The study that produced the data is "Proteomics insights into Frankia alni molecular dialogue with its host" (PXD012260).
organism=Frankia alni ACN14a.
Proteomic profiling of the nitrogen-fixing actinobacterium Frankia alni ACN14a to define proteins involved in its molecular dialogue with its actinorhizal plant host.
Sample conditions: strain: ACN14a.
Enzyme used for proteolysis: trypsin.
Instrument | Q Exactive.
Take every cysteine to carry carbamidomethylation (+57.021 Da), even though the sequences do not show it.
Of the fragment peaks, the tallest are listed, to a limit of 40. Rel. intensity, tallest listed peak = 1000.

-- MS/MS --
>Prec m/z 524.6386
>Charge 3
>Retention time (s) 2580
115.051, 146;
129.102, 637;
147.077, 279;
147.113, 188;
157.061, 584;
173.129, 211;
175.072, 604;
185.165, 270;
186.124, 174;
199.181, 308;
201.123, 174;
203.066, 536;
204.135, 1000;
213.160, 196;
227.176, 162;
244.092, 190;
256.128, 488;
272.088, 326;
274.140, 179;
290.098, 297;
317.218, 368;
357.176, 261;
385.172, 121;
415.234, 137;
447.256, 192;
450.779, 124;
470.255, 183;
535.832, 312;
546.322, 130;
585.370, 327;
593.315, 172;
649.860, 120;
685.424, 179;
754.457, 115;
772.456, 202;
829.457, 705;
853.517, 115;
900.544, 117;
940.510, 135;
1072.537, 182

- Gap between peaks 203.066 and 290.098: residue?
  The spacing comes out at 87.032. That corresponds to serine (S), residue mass 87.032.

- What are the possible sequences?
  1. SDSLVGLKENVIIGK - 0.99

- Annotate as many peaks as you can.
  129.102 is y(1)-H2O | 147.113 is y(1) | 173.129 is int. SL-CO | 175.072 is a(2) | 185.165 is int. LV-CO | 186.124 is y(2)-H2O | 199.181 is int. II-CO | 201.123 is int. SL | 203.066 is b(2) | 204.135 is y(2) | 213.160 is int. LV | 227.176 is int. II | 244.092 is int. EN | 272.088 is b(3)-H2O | 290.098 is b(3) | 317.218 is y(3) | 385.172 is b(4)-H2O | 450.779 is y(8)^2 | 535.832 is y(10)^2 | 585.370 is y(11)^2 | 685.424 is y(13)^2 | 772.456 is y(7) | 900.544 is y(8)

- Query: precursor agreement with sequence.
  The mass error is +0.6 ppm, as the calculated m/z is 524.6383.